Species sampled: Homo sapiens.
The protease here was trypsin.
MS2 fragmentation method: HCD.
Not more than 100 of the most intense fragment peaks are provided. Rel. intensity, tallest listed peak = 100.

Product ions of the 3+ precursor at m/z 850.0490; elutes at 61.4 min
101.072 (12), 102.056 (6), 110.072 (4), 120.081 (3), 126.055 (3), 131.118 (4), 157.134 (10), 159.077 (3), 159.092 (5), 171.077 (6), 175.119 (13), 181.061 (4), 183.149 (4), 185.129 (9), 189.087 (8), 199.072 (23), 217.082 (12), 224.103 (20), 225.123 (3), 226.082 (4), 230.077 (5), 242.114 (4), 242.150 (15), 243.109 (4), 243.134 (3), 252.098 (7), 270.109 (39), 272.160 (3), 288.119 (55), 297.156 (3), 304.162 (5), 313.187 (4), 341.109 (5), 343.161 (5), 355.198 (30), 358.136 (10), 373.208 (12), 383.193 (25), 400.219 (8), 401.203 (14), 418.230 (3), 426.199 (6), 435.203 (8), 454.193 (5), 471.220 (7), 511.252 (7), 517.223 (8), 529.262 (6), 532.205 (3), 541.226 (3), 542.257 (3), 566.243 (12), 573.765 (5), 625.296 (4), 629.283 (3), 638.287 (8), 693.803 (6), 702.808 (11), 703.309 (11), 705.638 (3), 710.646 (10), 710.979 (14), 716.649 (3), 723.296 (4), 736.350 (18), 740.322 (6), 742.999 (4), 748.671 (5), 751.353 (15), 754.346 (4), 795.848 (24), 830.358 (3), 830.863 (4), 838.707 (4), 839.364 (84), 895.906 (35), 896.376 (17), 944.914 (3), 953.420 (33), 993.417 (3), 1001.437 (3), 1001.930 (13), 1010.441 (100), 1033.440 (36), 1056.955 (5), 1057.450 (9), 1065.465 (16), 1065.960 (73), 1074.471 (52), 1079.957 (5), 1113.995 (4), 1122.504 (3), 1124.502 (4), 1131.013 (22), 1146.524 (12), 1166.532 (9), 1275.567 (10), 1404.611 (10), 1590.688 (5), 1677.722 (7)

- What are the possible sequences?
  ESALQNDISWEELHC(cam)GLMMER
Certainty: 0.99

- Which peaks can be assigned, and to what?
  y16^2+	1010.441
y13^2+	839.364
y17-NH3^2+	1065.960
b3	288.119
y17^2+	1074.471
b3-H2O	270.109
y8	1033.440
y14^2+	895.906
y15^2+	953.420
b4-H2O	383.193
y12^2+	795.848
b2-H2O	199.072
y18^2+	1131.013
y6	736.350
y7	896.376
y17-H2O^2+	1065.465
internal LQ	242.150
b4	401.203
y1	175.119
y16-NH3^2+	1001.930
y9	1146.524
a4	373.208
immonium Q	101.072
b2	217.082
y4	566.243
y11^2+	702.808
y11^2+ iso1	703.309
y10	1275.567
internal QND	358.136
internal AL-CO	157.134
y11	1404.611
y19^2+	1166.532
internal AL	185.129
internal SALQ	400.219
y8^2+	517.223
y3	435.203
a2	189.087
y10^2+	638.287
b5-H2O	511.252
y13	1677.722
internal LQND	471.220
a1	102.056
b7-H2O	740.322
b5	529.262
y11-H2O^2+	693.803
y2	304.162
internal NDI	343.161
internal ND	230.077
immonium W	159.092
y12	1590.688
y9^2+	573.765
internal QN	243.109
immonium H	110.072
internal ALQ	313.187
b19-H2O^2+	1113.995
y18^3+	754.346
y13-H2O^2+ iso1	830.863
b6-H2O	625.296
internal SWEE	532.205
y15-NH3^2+	944.914
internal EL-H2O	225.123
y18-NH3^2+	1122.504
y10-H2O^2+	629.283
internal SAL	272.160
y16-H2O^2+	1001.437
internal SA	159.077
internal EL	243.134
y13-H2O^2+	830.358